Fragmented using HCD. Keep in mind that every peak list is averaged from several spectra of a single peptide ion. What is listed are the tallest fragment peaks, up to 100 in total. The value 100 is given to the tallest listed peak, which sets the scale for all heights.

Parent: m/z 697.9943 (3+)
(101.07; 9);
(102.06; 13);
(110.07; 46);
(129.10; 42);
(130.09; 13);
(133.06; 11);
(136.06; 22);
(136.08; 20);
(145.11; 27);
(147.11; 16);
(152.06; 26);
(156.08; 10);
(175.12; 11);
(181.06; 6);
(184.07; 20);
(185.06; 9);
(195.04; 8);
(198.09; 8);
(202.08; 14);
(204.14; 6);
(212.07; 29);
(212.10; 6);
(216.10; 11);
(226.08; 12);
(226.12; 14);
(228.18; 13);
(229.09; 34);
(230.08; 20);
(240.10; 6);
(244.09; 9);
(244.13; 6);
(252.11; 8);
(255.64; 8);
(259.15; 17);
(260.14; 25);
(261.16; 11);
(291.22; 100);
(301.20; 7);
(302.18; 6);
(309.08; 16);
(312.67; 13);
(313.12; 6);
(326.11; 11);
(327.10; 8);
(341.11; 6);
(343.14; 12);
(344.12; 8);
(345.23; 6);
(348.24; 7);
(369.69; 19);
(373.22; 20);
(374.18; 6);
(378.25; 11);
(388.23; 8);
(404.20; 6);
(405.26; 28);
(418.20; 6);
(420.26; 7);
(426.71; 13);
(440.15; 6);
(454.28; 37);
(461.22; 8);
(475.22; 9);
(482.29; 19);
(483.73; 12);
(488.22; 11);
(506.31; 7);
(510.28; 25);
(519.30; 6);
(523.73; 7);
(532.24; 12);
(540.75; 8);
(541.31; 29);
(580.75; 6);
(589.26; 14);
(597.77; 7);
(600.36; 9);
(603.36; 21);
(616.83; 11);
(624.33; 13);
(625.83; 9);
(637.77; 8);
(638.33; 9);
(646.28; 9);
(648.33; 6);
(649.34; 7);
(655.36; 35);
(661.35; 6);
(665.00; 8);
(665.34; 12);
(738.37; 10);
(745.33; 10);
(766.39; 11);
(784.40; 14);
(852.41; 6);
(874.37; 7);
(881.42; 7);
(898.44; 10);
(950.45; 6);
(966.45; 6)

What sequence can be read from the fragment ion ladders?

The neutral mass calculated from the precursor m/z 697.9943 and charge 3+ is 2090.961 Da.

The y series goes from the C-terminus, and its starting value is water plus a proton (19.018):
y1 291.22: +272.20 = K(+144.10)
y2 454.28: +163.06 = Y
y3 541.31: +87.03 = S
y4 655.36: +114.05 = N
y5 784.40: +129.04 = E
y6 898.44: +114.04 = N
From the last y ion to the intact peptide (MH+): 1193.53 = a stretch that the mass alone does not identify

b-ion series, N-terminus onward, starting at 1.007 (a proton):
b1 260.14: +259.13 = D with the terminal +144.10
b2 373.22: +113.08 = L/I
b3 510.28: +137.06 = H
b4 624.33: +114.05 = N
b5 738.37: +114.04 = N
b6 852.41: +114.04 = N
b7 966.45: +114.04 = N

From b 966.45, y 898.44 and the neutral mass: 228.09 = a gap consistent with M + P, or N + N

Putting the steps together: [+144.1021]-DLHNNNN[228.09 Da]NENSYK[+144.1021]. This is not a full sequence. Leu and Ile weigh the same, so both are written L.

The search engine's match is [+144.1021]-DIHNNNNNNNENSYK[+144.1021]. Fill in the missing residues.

228.09 = NN (calculated 228.086)
Calculated mass 2090.961 Da; observed 2090.961 Da.

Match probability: 99%
Annotated peaks: 291.22 = y1; 454.28 = y2; 541.31 = y3; 655.36 = y4; 784.40 = y5; 898.44 = y6; 260.14 = b1; 373.22 = b2; 510.28 = b3; 255.64 = b3(2+); 624.33 = b4; 312.67 = b4(2+); 738.37 = b5; 369.69 = b5(2+); 852.41 = b6; 426.71 = b6(2+); 966.45 = b7; 483.73 = b7(2+); 540.75 = b8(2+); 597.77 = b9(2+); 638.33 = y4-17; 766.39 = y5-18; 881.42 = y6-17; 418.20 = b6-17(2+); 475.22 = b7-17(2+); 532.24 = b8-17(2+); 589.26 = b9-17(2+); 646.28 = b10-17(2+); 345.23 = a2; 482.29 = a3; 184.07 = internal-NS-18; 202.08 = internal-NS; 216.10 = internal-NE-28; 226.08 = internal-NE-18; 229.09 = internal-NN; 244.09 = internal-NE; 252.11 = internal-HN; 343.14 = internal-NNN; 102.06 = immonium E; 110.07 = immonium H; 136.08 = immonium Y; 145.11 = intact tag